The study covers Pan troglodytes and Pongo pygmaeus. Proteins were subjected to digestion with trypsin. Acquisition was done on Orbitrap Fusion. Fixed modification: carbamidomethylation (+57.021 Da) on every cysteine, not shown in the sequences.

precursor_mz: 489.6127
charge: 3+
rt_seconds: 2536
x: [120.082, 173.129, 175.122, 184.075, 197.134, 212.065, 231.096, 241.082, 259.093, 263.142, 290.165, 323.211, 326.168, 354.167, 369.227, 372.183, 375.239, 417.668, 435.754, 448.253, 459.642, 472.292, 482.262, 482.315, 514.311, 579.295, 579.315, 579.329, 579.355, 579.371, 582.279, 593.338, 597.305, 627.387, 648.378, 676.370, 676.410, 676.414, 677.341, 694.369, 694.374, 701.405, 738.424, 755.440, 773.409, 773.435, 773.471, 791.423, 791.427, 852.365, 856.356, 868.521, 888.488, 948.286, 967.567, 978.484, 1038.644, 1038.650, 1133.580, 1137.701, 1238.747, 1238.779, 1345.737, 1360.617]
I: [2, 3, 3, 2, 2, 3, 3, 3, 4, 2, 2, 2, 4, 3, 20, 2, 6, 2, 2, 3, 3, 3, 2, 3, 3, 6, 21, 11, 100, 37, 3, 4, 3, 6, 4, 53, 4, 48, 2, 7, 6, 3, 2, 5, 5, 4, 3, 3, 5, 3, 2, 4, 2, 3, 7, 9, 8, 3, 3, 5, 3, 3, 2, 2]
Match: EEIKPPPPPLPPR
Posterior probability: 99%
Chemical formula: C69H111N17O18
Monoisotopic mass: 1465.8293 Da
Precursor error: -8.9 ppm
Intensity explained: 61%
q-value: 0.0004
Protein's organism: Pan troglodytes
Precursor neutral mass: 1465.816 Da
What each peak is:
mz,ion
175.122,y1
231.096,a2
241.082,b2-H2O
259.093,b2
290.165,b5-H2O++
323.211,int(KPP)
354.167,b3-H2O
369.227,y3
372.183,b3
482.262,b4-H2O
482.315,y4
579.315,b5-H2O
579.355,y5
676.370,b6-H2O
676.414,y6
677.341,b6-NH3
694.374,b6
773.409,b7-H2O
773.471,y7
791.427,b7
888.488,b8
967.567,y9